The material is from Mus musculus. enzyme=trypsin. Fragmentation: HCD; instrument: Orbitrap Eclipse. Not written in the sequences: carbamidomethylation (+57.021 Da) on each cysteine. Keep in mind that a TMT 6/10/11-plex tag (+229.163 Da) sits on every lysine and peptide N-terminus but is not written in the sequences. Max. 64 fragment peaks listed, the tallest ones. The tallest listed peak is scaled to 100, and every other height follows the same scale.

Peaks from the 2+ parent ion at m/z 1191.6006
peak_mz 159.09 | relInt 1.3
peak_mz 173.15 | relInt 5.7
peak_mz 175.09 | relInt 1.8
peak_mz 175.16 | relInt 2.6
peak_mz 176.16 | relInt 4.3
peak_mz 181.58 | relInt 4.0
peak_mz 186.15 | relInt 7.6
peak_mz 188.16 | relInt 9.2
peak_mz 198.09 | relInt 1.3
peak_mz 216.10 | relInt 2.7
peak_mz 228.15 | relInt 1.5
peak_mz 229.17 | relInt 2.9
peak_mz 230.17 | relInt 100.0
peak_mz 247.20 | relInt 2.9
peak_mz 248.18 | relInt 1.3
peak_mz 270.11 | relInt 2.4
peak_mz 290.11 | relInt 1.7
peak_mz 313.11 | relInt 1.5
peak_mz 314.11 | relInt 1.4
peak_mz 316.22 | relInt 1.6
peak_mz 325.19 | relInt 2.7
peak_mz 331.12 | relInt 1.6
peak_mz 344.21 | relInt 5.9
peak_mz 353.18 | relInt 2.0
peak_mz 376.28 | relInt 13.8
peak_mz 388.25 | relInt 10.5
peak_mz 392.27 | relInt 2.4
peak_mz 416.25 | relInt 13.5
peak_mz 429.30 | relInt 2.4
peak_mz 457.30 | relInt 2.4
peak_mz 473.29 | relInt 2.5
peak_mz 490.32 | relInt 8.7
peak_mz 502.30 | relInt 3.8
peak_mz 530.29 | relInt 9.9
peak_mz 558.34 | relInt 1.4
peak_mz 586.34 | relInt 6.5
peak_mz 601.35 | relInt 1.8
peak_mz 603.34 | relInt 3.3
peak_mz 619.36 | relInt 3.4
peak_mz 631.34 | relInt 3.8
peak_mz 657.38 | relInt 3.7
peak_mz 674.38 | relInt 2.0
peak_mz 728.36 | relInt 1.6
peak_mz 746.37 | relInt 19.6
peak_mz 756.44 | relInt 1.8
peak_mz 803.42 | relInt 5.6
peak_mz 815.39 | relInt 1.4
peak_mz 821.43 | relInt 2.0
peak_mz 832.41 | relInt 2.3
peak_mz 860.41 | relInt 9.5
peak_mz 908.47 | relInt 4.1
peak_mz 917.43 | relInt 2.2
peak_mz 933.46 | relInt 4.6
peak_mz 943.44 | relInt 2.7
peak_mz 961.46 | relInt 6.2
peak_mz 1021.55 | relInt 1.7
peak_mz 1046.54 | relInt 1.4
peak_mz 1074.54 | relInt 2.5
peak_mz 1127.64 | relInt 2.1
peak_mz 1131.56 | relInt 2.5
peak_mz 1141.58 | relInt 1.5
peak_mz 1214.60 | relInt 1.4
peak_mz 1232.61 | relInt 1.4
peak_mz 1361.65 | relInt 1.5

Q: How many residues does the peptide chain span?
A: 16 residues.

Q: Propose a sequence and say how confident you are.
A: WNTDNTLGTEISW[+15.9949]ENK
Confidence: 0.90

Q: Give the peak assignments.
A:
- 230.17: tag ion
- 746.37: b4+
- 376.28: y1+
- 416.25: b1+
- 388.25: a1+
- 530.29: b2+
- 860.41: b5+
- 490.32: y2+
- 961.46: b6+
- 803.42: y4-H2O+
- 933.46: a6+
- 908.47: y5+
- 631.34: b3+
- 502.30: a2+
- 619.36: y3+
- 603.34: a3+
- 216.10: NT internal
- 943.44: b6-H2O+
- 473.29: y2-NH3+
- 1131.56: b8+
- 1074.54: b7+
- 832.41: a5+
- 821.43: y4+
- 601.35: y3-H2O+
- 290.11: SW[+15.9949] internal
- 1021.55: y6+
- 331.12: NTD internal
- 728.36: b4-H2O+
- 1361.65: b10+
- 313.11: NTD-H2O internal
- 1232.61: b9+
- 1046.54: a7+
- 1214.60: b9-H2O+
- 159.09: imm W
- 198.09: NT-H2O internal

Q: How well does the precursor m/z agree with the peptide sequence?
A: Error -1.6 ppm vs. calculated m/z 1191.6025.